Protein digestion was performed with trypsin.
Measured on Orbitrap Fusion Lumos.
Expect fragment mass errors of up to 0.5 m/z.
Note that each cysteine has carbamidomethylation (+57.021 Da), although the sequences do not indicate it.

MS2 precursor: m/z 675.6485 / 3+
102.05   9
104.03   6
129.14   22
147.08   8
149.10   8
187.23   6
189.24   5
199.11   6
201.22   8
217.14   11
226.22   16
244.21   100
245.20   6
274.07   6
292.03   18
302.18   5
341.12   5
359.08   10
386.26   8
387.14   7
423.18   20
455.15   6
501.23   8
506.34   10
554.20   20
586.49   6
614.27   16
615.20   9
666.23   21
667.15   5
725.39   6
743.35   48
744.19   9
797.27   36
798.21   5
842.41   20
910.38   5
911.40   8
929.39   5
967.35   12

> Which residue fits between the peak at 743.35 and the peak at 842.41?
Spacing 99.06 -> valine (V), residue mass 99.07.

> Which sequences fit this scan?
* KAGEDLEVSEGLMCFDPK, 99%

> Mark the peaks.
* 147.08 = y1
* 244.21 = y2
* 359.08 = y3
* 506.34 = y4
* 666.23 = y5
* 797.27 = y6
* 910.38 = y7
* 967.35 = y8
* 386.26 = b4
* 501.23 = b5
* 614.27 = b6
* 743.35 = b7
* 842.41 = b8
* 929.39 = b9
* 226.22 = y2-H2O
* 341.12 = y3-H2O
* 725.39 = b7-H2O
* 911.40 = b9-H2O
* 129.14 = b3^2 or y1-H2O
* 104.03 = immonium M
* 667.15 = y5 isotope
* 744.19 = b7 isotope
* 798.21 = y6 isotope

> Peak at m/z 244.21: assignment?
That's y2 at m/z 244.21, in other words the last 2 residues (PK), charge 1+.

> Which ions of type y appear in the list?
y1, y2, y3, y4, y5, y6, y7 and y8.